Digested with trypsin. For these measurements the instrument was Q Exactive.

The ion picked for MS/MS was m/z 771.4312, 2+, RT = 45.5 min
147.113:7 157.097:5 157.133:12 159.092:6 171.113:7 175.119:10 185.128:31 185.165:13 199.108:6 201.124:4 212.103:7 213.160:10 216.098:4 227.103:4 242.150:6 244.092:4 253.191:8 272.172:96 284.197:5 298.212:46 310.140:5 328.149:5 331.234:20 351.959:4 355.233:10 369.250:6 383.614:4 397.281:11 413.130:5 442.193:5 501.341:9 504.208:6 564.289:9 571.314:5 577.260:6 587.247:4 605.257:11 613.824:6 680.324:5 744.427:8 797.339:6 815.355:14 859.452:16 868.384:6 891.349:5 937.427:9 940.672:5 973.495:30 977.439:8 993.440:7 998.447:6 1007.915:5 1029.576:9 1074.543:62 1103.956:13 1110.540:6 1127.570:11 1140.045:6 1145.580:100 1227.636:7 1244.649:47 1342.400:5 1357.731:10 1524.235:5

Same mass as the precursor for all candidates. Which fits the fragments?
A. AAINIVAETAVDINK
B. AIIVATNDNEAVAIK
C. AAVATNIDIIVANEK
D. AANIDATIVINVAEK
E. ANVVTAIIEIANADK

Final answer: B, AIIVATNDNEAVAIK. How many b and y ions does each candidate match? 1 for A, 13 for B, 2 for C, 1 for D and 1 for E.

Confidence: 0.99
Fragment assignments: y1 at 147.11, a2 at 157.13, int(VA) at 171.11, b2 at 185.13, int(IV-CO) at 185.17, int(IV) at 213.16, int(TN) at 216.10, int(AVA) at 242.15, int(NE) at 244.09, int(IVA) at 284.20, b3 at 298.21, y3 at 331.23, int(AVAI) at 355.23, b4 at 397.28, y5 at 501.34, y11-H2O^2 at 564.29, y12-H2O^2 at 613.82, y7 at 744.43, y8 at 859.45, y9 at 973.50, y10 at 1074.54, y11-H2O at 1127.57, y11 at 1145.58, y12 at 1244.65, y13 at 1357.73